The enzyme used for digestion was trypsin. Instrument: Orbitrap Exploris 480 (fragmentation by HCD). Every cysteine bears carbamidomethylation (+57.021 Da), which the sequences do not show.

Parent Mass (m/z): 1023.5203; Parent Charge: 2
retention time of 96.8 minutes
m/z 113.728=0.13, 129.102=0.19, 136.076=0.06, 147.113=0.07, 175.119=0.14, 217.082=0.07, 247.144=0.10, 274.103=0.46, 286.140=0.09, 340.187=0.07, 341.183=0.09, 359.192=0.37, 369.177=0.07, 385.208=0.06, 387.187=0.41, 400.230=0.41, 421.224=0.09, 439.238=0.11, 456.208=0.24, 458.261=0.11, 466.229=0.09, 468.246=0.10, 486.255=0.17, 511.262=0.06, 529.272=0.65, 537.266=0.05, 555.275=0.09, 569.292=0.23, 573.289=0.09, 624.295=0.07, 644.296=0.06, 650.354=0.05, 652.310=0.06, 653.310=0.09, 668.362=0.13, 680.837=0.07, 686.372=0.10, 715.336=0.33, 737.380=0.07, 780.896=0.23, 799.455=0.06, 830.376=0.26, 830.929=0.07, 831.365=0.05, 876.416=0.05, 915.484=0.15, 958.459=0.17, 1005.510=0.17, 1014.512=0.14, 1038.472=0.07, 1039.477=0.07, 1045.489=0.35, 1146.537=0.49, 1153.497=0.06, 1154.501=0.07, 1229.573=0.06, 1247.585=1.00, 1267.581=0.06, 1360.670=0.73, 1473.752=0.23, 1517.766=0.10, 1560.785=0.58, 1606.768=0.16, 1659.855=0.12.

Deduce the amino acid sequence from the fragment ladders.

The precursor ion (m/z 1023.5203, charge 2+) has a neutral mass of 2045.026 Da.

y series (read from the C-terminus; start 19.018, water plus a proton):
y1 175.119: +156.101 = R
y3 400.230: +225.111 = perhaps P + Q (order unknown)
y4 529.272: +129.042 = E
y5 644.296: +115.024 = D
y6 715.336: +71.040 = A
y8 958.459: +243.123 = perhaps D + K, or R + S (order unknown)
y9 1045.489: +87.030 = S
y10 1146.537: +101.048 = T
y11 1247.585: +101.048 = T
y12 1360.670: +113.085 = L/I
y13 1473.752: +113.082 = L/I
y14 1560.785: +87.033 = S
y15 1659.855: +99.070 = V
Between the last y ion and the whole peptide (MH+): 386.18 = an unassigned stretch

In the b series, reading runs from the N-terminus and begins at a proton (1.007):
b2 217.082: +216.075 = perhaps D + T, or E + S (order unknown)
b3 274.103: +57.021 = G
b4 387.187: +113.084 = L/I
b5 486.255: +99.068 = V
b6 573.289: +87.034 = S
b7 686.372: +113.083 = L/I
b8 799.455: +113.083 = L/I
b 1517.766: +718.311 = an unassigned stretch

These singly charged ions give only part of the sequence: <216.075>GLVSLLTTS<243.123>ADE<225.111>R. Leu and Ile weigh the same, so both are written L.

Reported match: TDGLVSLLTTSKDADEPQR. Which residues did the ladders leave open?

216.075 = TD (calculated 216.075)
243.123 = KD (calculated 243.122)
225.111 = PQ (calculated 225.111)
The peptide's calculated mass is 2045.028 Da.

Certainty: firm, 99%
Peak labels: y11 at 1247.585, y12 at 1360.670, y4 at 529.272, y14 at 1560.785, y10 at 1146.537, b3 at 274.103, y3 at 400.230, b4 at 387.187, a4 at 359.192, y9 at 1045.489, y6 at 715.336, y14^2 at 780.896, y13 at 1473.752, b5 at 486.255, y8 at 958.459, y17^2 at 915.484, y1 at 175.119, p-H2O^2 at 1014.512, b7-H2O at 668.362, y15 at 1659.855, a5 at 458.261, b5-H2O at 468.246, b7 at 686.372, b15 at 1517.766, b6-H2O at 555.275, b6 at 573.289, internal DGL at 286.140, y12^2 at 680.837, y13^2 at 737.380, b2 at 217.082, b4-H2O at 369.177, y11^2 at 624.295, internal DGLV at 385.208, y11-H2O at 1229.573, y5 at 644.296, b8 at 799.455, y4-H2O at 511.262